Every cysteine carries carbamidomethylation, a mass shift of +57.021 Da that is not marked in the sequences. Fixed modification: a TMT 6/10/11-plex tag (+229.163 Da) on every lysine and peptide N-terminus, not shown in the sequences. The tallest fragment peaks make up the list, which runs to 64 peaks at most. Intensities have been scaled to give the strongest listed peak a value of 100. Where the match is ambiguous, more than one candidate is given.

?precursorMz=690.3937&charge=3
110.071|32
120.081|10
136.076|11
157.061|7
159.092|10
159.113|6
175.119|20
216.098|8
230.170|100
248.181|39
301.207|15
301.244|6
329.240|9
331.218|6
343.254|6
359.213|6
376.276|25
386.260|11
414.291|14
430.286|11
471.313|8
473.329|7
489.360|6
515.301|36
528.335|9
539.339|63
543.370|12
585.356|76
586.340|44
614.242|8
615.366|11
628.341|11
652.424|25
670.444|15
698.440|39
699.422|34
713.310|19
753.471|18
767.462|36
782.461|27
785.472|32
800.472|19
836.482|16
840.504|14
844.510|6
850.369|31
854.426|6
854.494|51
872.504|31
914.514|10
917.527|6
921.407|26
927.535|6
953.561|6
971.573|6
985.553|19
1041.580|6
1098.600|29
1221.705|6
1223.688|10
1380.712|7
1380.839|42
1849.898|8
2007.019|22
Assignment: AIGGGLSSVGGGSSTIKY
Reliability: confident, 99%
Formula: C85[13C]8H155N21[15N]2O29
Theoretical neutral mass: 2068.1570 Da
Matched intensity: 48%
Cleavages seen: 15 of 17
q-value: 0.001
Neutral mass: 2068.159 Da
Peptide ends: one end was not made by the enzyme
Residues whose order the peaks leave open: K17-Y18
Annotated peaks:
110.071|32 [unassigned]
120.081|10 [unassigned]
136.076|11 [Imm-Y]
157.061|7 [unassigned]
159.092|10 [unassigned]
159.113|6 [unassigned]
175.119|20 [unassigned]
216.098|8 [unassigned]
230.170|100 [intact tag]
248.181|39 [unassigned]
301.207|15 [b1]
301.244|6 [unassigned]
329.240|9 [unassigned]
331.218|6 [unassigned]
343.254|6 [unassigned]
359.213|6 [unassigned]
376.276|25 [unassigned]
386.260|11 [unassigned]
414.291|14 [b2]
430.286|11 [unassigned]
471.313|8 [b3]
473.329|7 [unassigned]
489.360|6 [unassigned]
515.301|36 [unassigned]
528.335|9 [b4]
539.339|63 [y2]
543.370|12 [unassigned]
585.356|76 [b5]
586.340|44 [unassigned]
614.242|8 [unassigned]
615.366|11 [unassigned]
628.341|11 [unassigned]
652.424|25 [y3]
670.444|15 [a6]
698.440|39 [b6]
699.422|34 [unassigned]
713.310|19 [unassigned]
753.471|18 [y4]
767.462|36 [b7-H2O]
782.461|27 [unassigned]
785.472|32 [b7]
800.472|19 [unassigned]
836.482|16 [unassigned]
840.504|14 [y5]
844.510|6 [a8]
850.369|31 [unassigned]
854.426|6 [unassigned]
854.494|51 [b8-H2O]
872.504|31 [b8]
914.514|10 [unassigned]
917.527|6 [unassigned]
921.407|26 [unassigned]
927.535|6 [y6]
953.561|6 [b9-H2O]
971.573|6 [b9]
985.553|19 [unassigned]
1041.580|6 [y8]
1098.600|29 [y9]
1221.705|6 [unassigned]
1223.688|10 [unassigned]
1380.712|7 [unassigned]
1380.839|42 [unassigned]
1849.898|8 [unassigned]
2007.019|22 [unassigned]

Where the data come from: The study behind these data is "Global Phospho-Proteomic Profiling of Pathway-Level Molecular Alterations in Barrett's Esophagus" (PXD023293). The biological material was derived from Homo sapiens. Sample conditions: material: esophageal biopsy; multiplexed: Barrett's esophagus, paired adjacent normal and non-Barrett's control biopsies. Proteolytic enzyme: trypsin. Tandem mass spectra were obtained on Q Exactive HF-X. The software merged each recognised isotope cluster into one peak at charge 1.